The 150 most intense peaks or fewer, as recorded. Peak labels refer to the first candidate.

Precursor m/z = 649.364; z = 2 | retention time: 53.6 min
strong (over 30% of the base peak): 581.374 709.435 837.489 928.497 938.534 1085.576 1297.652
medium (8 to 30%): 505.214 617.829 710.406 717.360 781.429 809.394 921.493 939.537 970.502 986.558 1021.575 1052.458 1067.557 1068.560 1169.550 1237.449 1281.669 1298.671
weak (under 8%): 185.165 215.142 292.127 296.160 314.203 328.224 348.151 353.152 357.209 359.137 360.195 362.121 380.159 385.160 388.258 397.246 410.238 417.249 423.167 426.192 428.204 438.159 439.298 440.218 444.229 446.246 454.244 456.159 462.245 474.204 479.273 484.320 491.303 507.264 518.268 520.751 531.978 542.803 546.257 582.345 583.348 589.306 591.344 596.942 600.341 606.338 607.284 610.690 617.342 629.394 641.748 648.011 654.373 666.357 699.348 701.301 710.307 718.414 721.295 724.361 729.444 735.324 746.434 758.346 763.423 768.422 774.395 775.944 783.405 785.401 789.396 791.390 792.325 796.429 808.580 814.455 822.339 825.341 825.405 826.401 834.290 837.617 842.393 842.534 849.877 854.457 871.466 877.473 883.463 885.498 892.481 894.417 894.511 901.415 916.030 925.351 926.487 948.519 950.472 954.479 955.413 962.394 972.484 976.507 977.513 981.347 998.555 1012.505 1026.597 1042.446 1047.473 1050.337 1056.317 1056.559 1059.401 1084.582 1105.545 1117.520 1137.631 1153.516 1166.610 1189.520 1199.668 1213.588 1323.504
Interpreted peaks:
y3	328.224
y4	484.320
y5	581.374
y6	709.435
y7	837.489
y8	938.534
y9	1085.576
b3	360.195
b5	589.306
b6	717.360
b8	970.502
b9	1067.557
b10	1166.610
y8-NH3	921.493
y9-CH4SO	1021.575
b6-H2O	699.348
a2	185.165
int(QPRP)	479.273
y8 iso1	939.537
b9 iso1	1068.560
Hits:
  VLM[Oxidation]TQQPRPVL - 99%
Chemical formula: C57H100N16O16S
Calculated monoisotopic mass: 1296.7224 Da
Explained intensity: 35%
Cleavages seen: 9 of 10
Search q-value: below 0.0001
Protein: H/ACA ribonucleoprotein complex subunit 3 (NOP10, Q9NPE3)
Residues the ladder does not order: V1-L2

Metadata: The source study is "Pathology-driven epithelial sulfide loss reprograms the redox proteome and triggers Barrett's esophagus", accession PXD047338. The analysed material came from Homo sapiens. Sample conditions: material: esophageal biopsy. Proteins were cut into peptides with trypsin. Acquisition instrument: timsTOF Pro 2.